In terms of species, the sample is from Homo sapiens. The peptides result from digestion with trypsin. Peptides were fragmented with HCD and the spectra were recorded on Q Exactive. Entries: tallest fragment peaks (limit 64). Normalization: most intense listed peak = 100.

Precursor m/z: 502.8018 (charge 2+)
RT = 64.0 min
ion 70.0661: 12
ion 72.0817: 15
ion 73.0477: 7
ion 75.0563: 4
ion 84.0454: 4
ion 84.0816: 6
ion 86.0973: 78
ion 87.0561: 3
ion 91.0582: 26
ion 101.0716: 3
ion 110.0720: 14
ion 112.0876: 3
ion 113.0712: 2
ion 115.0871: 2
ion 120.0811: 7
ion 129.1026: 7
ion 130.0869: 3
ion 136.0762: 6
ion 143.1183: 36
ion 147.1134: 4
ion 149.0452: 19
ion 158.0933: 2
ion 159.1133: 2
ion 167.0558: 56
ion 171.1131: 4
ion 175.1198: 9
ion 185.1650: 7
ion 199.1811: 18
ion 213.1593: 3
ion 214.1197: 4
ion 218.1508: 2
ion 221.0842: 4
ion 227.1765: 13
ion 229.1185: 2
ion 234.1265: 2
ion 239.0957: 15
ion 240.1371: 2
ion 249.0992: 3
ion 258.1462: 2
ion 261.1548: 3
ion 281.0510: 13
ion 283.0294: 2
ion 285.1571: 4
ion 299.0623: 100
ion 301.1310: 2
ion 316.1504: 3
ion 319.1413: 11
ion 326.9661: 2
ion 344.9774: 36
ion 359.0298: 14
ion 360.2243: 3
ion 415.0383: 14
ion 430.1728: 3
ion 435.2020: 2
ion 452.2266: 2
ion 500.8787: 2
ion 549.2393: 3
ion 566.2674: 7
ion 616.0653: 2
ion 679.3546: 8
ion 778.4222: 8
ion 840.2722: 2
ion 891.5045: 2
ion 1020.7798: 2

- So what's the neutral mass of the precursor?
  It is 1003.589 Da, since (m/z − 1.00728) × 2 gives that value.

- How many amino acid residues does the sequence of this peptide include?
  9 residues.

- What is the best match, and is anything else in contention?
  ILVLNGGYR, probability 0.99

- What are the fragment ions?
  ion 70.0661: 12 ?
ion 72.0817: 15 immonium V
ion 73.0477: 7 ?
ion 75.0563: 4 ?
ion 84.0454: 4 ?
ion 84.0816: 6 ?
ion 86.0973: 78 immonium L/I
ion 87.0561: 3 immonium N
ion 91.0582: 26 ?
ion 101.0716: 3 ?
ion 110.0720: 14 ?
ion 112.0876: 3 immonium R-NH3
ion 113.0712: 2 ?
ion 115.0871: 2 ?
ion 120.0811: 7 ?
ion 129.1026: 7 ?
ion 130.0869: 3 ?
ion 136.0762: 6 immonium Y
ion 143.1183: 36 ?
ion 147.1134: 4 ?
ion 149.0452: 19 ?
ion 158.0933: 2 y1-NH3
ion 159.1133: 2 ?
ion 167.0558: 56 ?
ion 171.1131: 4 ?
ion 175.1198: 9 y1
ion 185.1650: 7 ?
ion 199.1811: 18 a2
ion 213.1593: 3 ?
ion 214.1197: 4 ?
ion 218.1508: 2 ?
ion 221.0842: 4 ?
ion 227.1765: 13 b2
ion 229.1185: 2 ?
ion 234.1265: 2 ?
ion 239.0957: 15 ?
ion 240.1371: 2 ?
ion 249.0992: 3 ?
ion 258.1462: 2 ?
ion 261.1548: 3 ?
ion 281.0510: 13 ?
ion 283.0294: 2 ?
ion 285.1571: 4 LNG internal
ion 299.0623: 100 ?
ion 301.1310: 2 ?
ion 316.1504: 3 ?
ion 319.1413: 11 ?
ion 326.9661: 2 ?
ion 344.9774: 36 ?
ion 359.0298: 14 ?
ion 360.2243: 3 ?
ion 415.0383: 14 ?
ion 430.1728: 3 ?
ion 435.2020: 2 y4-NH3
ion 452.2266: 2 y4
ion 500.8787: 2 ?
ion 549.2393: 3 y5-NH3
ion 566.2674: 7 y5
ion 616.0653: 2 ?
ion 679.3546: 8 y6
ion 778.4222: 8 y7
ion 840.2722: 2 ?
ion 891.5045: 2 y8
ion 1020.7798: 2 ?

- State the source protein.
  DNA/RNA-binding protein KIN17 (KIN, O60870), residues 343 to 351.

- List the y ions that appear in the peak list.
  y1, y4, y5, y6, y7 and y8.

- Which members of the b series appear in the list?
  b2.